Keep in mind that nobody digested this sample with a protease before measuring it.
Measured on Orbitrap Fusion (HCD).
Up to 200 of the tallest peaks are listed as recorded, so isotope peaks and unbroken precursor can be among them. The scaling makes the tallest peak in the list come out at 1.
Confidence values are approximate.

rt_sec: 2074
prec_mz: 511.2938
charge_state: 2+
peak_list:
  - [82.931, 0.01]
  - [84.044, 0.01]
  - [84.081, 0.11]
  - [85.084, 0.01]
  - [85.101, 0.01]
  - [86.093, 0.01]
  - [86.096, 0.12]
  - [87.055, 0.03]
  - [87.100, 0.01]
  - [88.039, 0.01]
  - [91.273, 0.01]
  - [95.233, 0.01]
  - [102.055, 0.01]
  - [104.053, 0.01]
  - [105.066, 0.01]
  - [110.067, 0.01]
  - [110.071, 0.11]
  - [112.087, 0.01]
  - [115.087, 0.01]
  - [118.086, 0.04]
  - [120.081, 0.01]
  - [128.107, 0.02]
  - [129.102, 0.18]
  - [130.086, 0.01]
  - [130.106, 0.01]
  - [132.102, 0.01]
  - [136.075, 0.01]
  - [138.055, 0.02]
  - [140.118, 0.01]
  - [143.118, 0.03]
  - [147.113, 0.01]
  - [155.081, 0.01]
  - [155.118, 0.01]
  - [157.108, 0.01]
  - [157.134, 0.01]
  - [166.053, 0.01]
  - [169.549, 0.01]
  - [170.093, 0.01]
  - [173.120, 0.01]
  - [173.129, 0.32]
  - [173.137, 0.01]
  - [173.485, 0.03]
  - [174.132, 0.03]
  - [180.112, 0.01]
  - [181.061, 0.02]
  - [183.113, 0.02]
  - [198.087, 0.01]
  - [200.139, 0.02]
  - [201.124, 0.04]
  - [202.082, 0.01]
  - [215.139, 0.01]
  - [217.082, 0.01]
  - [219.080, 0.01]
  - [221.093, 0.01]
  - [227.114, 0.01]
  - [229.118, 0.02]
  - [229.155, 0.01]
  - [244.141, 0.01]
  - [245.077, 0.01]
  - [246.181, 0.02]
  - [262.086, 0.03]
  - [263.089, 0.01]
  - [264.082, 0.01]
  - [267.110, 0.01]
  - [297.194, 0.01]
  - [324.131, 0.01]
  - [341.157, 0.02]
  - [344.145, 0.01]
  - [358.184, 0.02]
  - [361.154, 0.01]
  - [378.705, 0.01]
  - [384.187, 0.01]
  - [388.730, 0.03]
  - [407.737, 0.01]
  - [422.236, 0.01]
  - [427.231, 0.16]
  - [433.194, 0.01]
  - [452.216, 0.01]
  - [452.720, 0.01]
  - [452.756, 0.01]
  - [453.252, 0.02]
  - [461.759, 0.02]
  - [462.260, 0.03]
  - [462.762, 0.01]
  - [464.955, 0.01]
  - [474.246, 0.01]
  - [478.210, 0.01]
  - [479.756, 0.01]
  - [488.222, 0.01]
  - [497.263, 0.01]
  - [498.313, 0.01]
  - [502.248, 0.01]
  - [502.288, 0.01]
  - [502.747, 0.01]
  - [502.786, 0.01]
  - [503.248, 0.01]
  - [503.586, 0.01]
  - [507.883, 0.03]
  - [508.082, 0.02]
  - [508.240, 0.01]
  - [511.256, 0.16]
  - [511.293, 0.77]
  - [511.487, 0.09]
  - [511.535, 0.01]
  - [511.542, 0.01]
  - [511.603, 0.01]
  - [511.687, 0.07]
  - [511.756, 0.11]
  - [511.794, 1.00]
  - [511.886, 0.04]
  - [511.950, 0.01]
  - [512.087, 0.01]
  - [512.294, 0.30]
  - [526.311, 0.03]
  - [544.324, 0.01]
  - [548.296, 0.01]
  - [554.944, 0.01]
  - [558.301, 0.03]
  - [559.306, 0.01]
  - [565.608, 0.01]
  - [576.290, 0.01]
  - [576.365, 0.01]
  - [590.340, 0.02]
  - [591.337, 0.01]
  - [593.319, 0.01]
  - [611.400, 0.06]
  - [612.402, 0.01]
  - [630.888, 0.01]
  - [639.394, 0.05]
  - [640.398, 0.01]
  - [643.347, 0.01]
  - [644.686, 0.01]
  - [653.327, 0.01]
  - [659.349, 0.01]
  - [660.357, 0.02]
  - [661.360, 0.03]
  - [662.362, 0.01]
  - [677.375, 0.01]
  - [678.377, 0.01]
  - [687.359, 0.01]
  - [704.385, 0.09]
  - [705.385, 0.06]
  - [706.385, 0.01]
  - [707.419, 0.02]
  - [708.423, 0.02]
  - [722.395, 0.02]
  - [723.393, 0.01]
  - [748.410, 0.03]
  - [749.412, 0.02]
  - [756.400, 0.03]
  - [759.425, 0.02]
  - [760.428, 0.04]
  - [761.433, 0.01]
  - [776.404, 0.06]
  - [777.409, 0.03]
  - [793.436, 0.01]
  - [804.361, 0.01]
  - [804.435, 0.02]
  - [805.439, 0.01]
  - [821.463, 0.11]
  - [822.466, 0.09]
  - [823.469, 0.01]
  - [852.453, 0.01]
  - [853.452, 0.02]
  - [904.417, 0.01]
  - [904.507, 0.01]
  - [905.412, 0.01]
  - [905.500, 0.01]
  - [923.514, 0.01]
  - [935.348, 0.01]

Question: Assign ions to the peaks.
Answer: imm. K-NH3 at 84.081, imm. K-NH3 iso1 at 85.084, imm. L/I at 86.096, imm. N at 87.055, imm. L/I iso1 at 87.100, imm. R-NH3 at 112.087, y1 at 118.086, imm. F at 120.081, a2 at 173.129, a2 iso1 at 174.132, b2-H2O at 183.113, b2 at 201.124, y2-NH3 at 229.155, y2 at 246.181, NSR internal at 358.184, b4-H2O at 384.187, b8 2+ at 452.756, parent-H2O 2+ at 502.288, parent-H2O 2+ iso1 at 502.786, parent 2+ at 511.293, b5 at 558.301, b5 iso1 at 559.306, b6-H2O at 687.359, y6 at 707.419, y6 iso1 at 708.423, a7 at 748.410, a7 iso1 at 749.412, b7 at 776.404, b7 iso1 at 777.409, y7-NH3 at 804.435, y7-NH3 iso1 at 805.439, y7 at 821.463, y7 iso1 at 822.466, y7 iso2 at 823.469, b8 at 904.507

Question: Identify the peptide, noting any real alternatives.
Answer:
  SINSRFAKV	0.98

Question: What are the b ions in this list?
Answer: b2, b5, b7 and b8.

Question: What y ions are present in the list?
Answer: y1, y2, y6 and y7.